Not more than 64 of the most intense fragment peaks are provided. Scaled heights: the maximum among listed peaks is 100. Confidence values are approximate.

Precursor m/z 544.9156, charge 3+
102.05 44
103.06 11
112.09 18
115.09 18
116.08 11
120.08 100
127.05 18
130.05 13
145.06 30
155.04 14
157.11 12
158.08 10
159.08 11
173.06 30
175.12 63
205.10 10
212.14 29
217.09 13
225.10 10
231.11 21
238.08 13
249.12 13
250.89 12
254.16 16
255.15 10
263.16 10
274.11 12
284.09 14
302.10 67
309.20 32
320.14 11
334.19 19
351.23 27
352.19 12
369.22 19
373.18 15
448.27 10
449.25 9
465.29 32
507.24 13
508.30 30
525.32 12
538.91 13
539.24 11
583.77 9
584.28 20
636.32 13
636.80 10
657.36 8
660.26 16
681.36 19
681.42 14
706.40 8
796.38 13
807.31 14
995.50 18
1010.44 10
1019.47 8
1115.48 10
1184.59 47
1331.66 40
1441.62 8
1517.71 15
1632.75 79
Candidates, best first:
- DGEFGDDSERPPRR 99%
Theoretical neutral mass: 1631.7288 Da | Error: -2.3 ppm | Share of listed intensity explained: 51% | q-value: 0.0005 | Residues the ladder does not order: G5-D7, S8-E9, P11-R13
Fragment matches:
102.05 44 immonium E
103.06 11 ?
112.09 18 immonium R-NH3
115.09 18 ?
116.08 11 ?
120.08 100 immonium F
127.05 18 ?
130.05 13 ?
145.06 30 a2
155.04 14 ?
157.11 12 y1-H2O
158.08 10 ?
159.08 11 ?
173.06 30 b2
175.12 63 y1
205.10 10 internal FG
212.14 29 ?
217.09 13 ?
225.10 10 ?
231.11 21 ?
238.08 13 ?
249.12 13 ?
250.89 12 ?
254.16 16 internal RP
255.15 10 ?
263.16 10 y4^2+
274.11 12 a3
284.09 14 b3-H2O
302.10 67 b3
309.20 32 ?
320.14 11 ?
334.19 19 ?
351.23 27 ?
352.19 12 ?
369.22 19 ?
373.18 15 ?
448.27 10 ?
449.25 9 y7^2+
465.29 32 ?
507.24 13 ?
508.30 30 y4-NH3
525.32 12 y4
538.91 13 prec-H2O^3+
539.24 11 prec-NH3^3+
583.77 9 ?
584.28 20 y10-NH3^2+
636.32 13 ?
636.80 10 ?
657.36 8 ?
660.26 16 ?
681.36 19 ?
681.42 14 y5
706.40 8 ?
796.38 13 ?
807.31 14 ?
995.50 18 y8-NH3
1010.44 10 ?
1019.47 8 ?
1115.48 10 ?
1184.59 47 y10
1331.66 40 y11
1441.62 8 b13-NH3
1517.71 15 y13
1632.75 79 ?

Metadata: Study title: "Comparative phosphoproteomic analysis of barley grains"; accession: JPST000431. Sample conditions: organism: Hordeum vulgare; material: seed embryo; extract: phosphopeptide enrichment (HAMMOC). Digested with trypsin. Data were collected on TripleTOF 5600.